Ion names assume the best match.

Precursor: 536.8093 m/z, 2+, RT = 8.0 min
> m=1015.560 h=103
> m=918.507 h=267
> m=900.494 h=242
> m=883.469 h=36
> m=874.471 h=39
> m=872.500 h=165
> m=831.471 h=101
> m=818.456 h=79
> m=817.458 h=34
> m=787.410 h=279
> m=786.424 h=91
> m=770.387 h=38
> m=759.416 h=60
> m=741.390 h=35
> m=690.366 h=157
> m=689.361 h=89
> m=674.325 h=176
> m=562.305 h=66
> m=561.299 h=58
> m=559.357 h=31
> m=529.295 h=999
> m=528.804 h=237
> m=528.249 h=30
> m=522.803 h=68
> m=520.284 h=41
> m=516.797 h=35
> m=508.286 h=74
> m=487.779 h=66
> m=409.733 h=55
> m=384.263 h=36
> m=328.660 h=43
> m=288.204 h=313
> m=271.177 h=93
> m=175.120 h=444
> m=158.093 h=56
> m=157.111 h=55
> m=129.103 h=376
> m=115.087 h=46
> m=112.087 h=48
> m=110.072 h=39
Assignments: y_1 +R = 175.120, y_2 +I = 288.204, y_5 +ASD = 561.299, y_6 +Q = 689.361, y_7 +K = 817.458, b_4 = 384.263, y_1-H2O = 157.111, y_1-NH3 = 158.093, y_2-NH3 = 271.177, a_2 = 129.103, imm R-NH3 = 112.087
Proposed sequence: VGVKQASDIR
ID confidence: very strong, 99%
Alternatives: n/a
Modified residues: none
Chemical formula: C45H81N15O15
Theoretical neutral mass: 1071.6037 Da
Precursor error: +0.4 ppm
Intensity explained: 30%
Bonds covered: 5 of 9
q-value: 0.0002
Protein's organism: Acididesulfobacillus acetoxydans
Neutral mass: 1071.604 Da
Residues whose order the peaks leave open: V1-V3, A6-D8

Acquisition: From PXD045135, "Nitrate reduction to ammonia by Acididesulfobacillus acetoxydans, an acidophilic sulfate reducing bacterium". Sample organism: Acididesulfobacillus acetoxydans. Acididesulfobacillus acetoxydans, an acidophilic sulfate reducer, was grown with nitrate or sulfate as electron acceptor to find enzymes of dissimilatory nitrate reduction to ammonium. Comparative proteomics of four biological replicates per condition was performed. The sample: strain: DSM 29876; material: cells; medium: anoxic basal medium with glycerol and yeast extract; time: mid-exponential phase; treatment: sulfate as electron acceptor (20 mM sulfate). Protein cleavage by trypsin. Instrument: Orbitrap Exploris 480, HCD.